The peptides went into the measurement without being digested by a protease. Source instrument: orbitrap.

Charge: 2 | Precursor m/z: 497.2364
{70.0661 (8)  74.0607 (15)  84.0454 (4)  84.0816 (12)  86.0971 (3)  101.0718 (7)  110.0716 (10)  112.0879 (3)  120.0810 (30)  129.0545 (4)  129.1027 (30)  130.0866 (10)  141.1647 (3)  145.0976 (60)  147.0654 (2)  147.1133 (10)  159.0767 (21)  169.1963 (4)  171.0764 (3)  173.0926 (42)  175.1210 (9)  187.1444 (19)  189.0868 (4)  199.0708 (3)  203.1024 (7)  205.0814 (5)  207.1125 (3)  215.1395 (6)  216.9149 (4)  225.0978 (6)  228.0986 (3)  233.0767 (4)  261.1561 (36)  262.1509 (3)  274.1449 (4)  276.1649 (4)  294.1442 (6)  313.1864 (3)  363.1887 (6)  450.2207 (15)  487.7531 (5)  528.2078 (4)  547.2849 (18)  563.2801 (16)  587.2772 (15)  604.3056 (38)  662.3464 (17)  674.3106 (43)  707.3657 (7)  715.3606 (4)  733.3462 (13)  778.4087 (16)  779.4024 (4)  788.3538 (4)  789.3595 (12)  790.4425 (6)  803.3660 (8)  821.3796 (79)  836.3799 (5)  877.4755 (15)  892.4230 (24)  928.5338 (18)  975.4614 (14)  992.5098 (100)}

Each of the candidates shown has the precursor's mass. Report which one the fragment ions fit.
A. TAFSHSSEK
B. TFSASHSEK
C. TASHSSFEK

TAFSHSSEK, option A.

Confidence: secure
Fragment annotation:
- 74.0607: a1
- 84.0454: immonium E-H2O
- 84.0816: immonium K-NH3
- 110.0716: immonium H
- 120.0810: immonium F
- 129.1027: y1-H2O
- 130.0866: y1-NH3
- 145.0976: a2
- 147.1133: y1
- 173.0926: b2
- 225.0978: internal SH
- 294.1442: y5 2+
- 363.1887: y3
- 450.2207: y4
- 587.2772: y5
- 674.3106: y6
- 803.3660: y7-H2O
- 821.3796: y7
- 892.4230: y8